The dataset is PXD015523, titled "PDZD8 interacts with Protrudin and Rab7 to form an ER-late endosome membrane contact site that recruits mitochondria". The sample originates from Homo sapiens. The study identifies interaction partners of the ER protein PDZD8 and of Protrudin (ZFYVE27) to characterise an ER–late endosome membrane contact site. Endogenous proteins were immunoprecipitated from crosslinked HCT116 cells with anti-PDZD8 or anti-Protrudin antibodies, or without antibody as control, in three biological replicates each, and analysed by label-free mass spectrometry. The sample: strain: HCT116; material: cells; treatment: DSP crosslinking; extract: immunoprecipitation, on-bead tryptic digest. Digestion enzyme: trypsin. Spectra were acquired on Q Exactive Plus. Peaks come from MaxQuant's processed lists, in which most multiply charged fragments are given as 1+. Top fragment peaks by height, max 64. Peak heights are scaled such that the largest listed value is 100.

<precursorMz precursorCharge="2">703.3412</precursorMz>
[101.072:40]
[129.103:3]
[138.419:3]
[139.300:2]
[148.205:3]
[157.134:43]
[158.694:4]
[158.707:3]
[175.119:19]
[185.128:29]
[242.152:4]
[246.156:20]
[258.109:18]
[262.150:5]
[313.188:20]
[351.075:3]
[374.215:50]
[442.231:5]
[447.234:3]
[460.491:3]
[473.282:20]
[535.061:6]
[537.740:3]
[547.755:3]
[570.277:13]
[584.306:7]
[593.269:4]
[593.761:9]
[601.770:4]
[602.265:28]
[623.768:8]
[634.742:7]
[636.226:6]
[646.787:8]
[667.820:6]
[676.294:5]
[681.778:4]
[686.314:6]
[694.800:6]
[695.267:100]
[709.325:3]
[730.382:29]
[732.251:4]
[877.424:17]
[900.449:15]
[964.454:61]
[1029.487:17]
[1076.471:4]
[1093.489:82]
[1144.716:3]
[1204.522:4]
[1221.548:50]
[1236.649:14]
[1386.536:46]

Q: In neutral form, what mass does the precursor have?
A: 1404.668 Da, found by subtracting 1.00728 from the m/z and multiplying the difference by 2.

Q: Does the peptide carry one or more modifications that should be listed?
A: Yes, the peptide is modified: oxidation on M6.

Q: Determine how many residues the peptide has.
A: Residue count: 12.

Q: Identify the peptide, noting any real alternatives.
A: ALQESM[+15.9949]QEVQAR
Estimated confidence: very strong, 99%

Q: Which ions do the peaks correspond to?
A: {"175.119": "y1", "246.156": "y2", "374.215": "y3", "473.282": "y4", "730.382": "y6", "877.424": "y7", "964.454": "y8", "1093.489": "y9", "1221.548": "y10", "667.820": "y11++", "185.128": "b2", "313.188": "b3", "442.231": "b4", "676.294": "b6", "584.306": "y5-H2O", "900.449": "y8-CH4SO", "1076.471": "y9-NH3", "1204.522": "y10-NH3", "602.265": "y10-H2O++", "157.134": "a2", "242.152": "int(LQ)", "258.109": "int(QE)", "101.072": "imm Q"}

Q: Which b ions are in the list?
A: b2, b3, b4 and b6.

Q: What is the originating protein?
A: Isoform 2 of Acyl-CoA-binding domain-containing protein 4 (ACBD4, Q8NC06-2), residues 239 to 250.

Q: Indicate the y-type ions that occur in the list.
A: y1, y2, y3, y4, y6, y7, y8, y9, y10 and y11.

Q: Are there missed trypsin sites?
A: Missed cleavages: none.